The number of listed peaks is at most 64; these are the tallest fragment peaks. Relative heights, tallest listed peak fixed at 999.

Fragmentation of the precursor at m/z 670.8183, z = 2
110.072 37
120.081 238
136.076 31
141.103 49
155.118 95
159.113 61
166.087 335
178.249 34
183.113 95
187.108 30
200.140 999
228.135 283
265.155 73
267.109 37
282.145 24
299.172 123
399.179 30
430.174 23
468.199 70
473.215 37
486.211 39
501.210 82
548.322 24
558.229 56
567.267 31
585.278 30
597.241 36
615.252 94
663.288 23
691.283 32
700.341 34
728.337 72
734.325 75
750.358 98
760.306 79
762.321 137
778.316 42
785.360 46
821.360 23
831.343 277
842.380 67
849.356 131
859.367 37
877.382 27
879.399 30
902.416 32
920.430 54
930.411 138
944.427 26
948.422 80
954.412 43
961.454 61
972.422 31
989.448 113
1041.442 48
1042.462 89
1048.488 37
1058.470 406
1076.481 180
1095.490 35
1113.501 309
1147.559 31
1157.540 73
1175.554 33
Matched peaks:
110.072  immonium H
120.081  immonium F
136.076  immonium Y
159.113  int(SV-CO)
166.087  y1
187.108  int(SV)
200.140  a2
228.135  b2
265.155  y2
267.109  int(EH)
282.145  b3-NH3
299.172  b3
399.179  int(HGGF)
430.174  int(YEH)
501.210  int(AYEH)
700.341  a6
728.337  b6
750.358  y7
785.360  b7
842.380  b8
879.399  y8
961.454  a9
972.422  b9-NH3
989.448  b9
1042.462  y9
1048.488  a10
1058.470  b10-H2O
1076.481  b10
1095.490  y10-H2O
1113.501  y10
1147.559  a11
1157.540  b11-H2O
1175.554  b11
Ranked matches:
1. NIAYEHGGFSVF | 99%
PTMs: none
Chemical formula: C63H85N15O18
Calculated mass: 1339.6197 Da
Backbone bonds with an ion: 10 of 11
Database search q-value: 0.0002
Neutral mass: 1339.622 Da
Termini: one end was not made by the enzyme
Order not shown by the fragments: N1-I2

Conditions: Sample source (organism): Moorella thermoacetica ATCC 39073. Sample details: strain: ATCC 39073. The proteins had been digested by trypsin. Recorded with HCD fragmentation (instrument: Orbitrap Fusion Lumos).